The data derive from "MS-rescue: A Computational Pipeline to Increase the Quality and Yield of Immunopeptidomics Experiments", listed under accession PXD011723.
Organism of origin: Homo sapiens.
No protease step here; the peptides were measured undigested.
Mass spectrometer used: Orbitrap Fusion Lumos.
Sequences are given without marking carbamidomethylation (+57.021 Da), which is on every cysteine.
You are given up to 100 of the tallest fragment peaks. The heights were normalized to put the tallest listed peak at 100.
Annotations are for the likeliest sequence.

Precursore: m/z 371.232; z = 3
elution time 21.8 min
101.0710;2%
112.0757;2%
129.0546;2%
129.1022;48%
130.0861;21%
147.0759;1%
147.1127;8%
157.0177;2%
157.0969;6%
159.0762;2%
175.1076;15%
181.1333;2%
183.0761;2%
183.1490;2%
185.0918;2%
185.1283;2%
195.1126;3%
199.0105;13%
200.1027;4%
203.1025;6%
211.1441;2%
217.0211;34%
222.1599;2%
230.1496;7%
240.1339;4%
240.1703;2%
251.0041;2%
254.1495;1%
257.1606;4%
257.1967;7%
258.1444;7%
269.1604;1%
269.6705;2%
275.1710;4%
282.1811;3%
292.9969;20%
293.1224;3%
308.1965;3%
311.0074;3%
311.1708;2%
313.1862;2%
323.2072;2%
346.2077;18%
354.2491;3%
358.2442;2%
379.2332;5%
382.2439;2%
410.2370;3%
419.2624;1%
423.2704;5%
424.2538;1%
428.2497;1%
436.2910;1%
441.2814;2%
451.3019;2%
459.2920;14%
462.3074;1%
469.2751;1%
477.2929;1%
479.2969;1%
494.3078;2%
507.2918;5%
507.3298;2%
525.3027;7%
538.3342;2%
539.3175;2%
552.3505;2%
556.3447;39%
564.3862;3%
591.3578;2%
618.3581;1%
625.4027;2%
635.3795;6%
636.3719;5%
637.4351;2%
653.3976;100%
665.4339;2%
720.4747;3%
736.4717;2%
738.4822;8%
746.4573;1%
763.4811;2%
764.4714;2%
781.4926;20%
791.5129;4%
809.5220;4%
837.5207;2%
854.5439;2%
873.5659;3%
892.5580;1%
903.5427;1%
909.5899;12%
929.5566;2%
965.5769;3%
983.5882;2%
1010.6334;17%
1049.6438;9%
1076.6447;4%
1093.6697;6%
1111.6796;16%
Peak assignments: 101.0710 [Q immonium], 129.1022 [y1-18], 130.0861 [y1-17], 147.1127 [y1], 157.0969 [b3-18(2+)], 175.1076 [a2], 183.1490 [internal-PL-28], 185.0918 [b2-18], 185.1283 [internal-LA], 195.1126 [internal-PP], 200.1027 [internal-AQ], 203.1025 [b2], 211.1441 [internal-PL], 230.1496 [b4(2+)], 257.1606 [y2-18], 257.1967 [internal-KK], 258.1444 [y2-17], 269.6705 [b5-18(2+)], 275.1710 [y2], 282.1811 [internal-PLA], 308.1965 [internal-PPL], 313.1862 [b3-18], 323.2072 [internal-KPP], 346.2077 [y3], 354.2491 [internal-KKP], 358.2442 [internal-TKK], 379.2332 [internal-PPLA], 410.2370 [internal-PLAQ], 419.2624 [b8(2+)], 436.2910 [internal-KPPL], 441.2814 [b4-18], 451.3019 [internal-KKPP], 459.2920 [b4], 507.2918 [internal-PPLAQ], 538.3342 [b5-18], 539.3175 [b5-17], 556.3447 [b5], 625.4027 [a6], 636.3719 [b6-17], 653.3976 [b6], 764.4714 [y7-17], 781.4926 [y7], 809.5220 [a8], 837.5207 [b8], 892.5580 [y8-17], 909.5899 [y8], 965.5769 [b9], 1010.6334 [y9], 1111.6796 [prec]
Matches: {"TTKKPPLAQK": 0.99}
Theoretical neutral mass: 1110.6761 Da
Explained intensity: 70%
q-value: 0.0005
Species: Homo sapiens
Measured neutral mass: 1110.674 Da
Residues the ladder does not order: none